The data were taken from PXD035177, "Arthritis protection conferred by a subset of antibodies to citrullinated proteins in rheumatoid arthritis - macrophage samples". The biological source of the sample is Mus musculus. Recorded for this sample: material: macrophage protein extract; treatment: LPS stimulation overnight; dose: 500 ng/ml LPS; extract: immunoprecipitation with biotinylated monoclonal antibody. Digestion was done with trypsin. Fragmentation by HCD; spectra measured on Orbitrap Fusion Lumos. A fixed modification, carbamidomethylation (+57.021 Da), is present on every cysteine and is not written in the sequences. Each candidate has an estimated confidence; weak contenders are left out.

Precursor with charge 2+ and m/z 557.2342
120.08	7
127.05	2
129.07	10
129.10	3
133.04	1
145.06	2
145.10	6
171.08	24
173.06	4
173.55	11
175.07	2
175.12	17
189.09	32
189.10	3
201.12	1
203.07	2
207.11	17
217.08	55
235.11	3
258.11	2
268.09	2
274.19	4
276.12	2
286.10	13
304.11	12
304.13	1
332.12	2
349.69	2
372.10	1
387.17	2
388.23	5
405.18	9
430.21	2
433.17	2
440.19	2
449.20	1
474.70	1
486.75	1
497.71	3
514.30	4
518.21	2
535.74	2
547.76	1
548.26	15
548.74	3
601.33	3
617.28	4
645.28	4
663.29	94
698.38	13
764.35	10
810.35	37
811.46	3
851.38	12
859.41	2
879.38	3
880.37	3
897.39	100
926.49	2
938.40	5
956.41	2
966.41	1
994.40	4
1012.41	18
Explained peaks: 175.12 is y1, 274.19 is y2, 388.23 is y3, 548.26 is y4, 663.29 is y5, 810.35 is y6, 897.39 is y7, 449.20 is y7(2+), 1012.41 is y8, 217.08 is b2, 304.11 is b3, 645.28 is y5-H2O, 879.38 is y7-H2O, 880.37 is y7-NH3, 440.19 is y7-H2O(2+), 994.40 is y8-H2O, 497.71 is y8-H2O(2+), 286.10 is b3-H2O, 433.17 is b4-H2O, 189.09 is a2, 276.12 is a3, 175.07 is int. DS-CO, 203.07 is int. DS, 207.11 is int. SF-CO, 235.11 is int. SF, 120.08 is immonium F, 133.04 is immonium C(cam)
Peptide: TDSFS[Formyl]CNVR
Probability correct: 90%
Could also be: none
Mods: formylation on S5
Molecular formula: C44H68N14O18S
Monoisotopic mass: 1112.4557 Da
Explained intensity: 74%
Cleavages seen: 8 of 8
Neutral mass: 1112.454 Da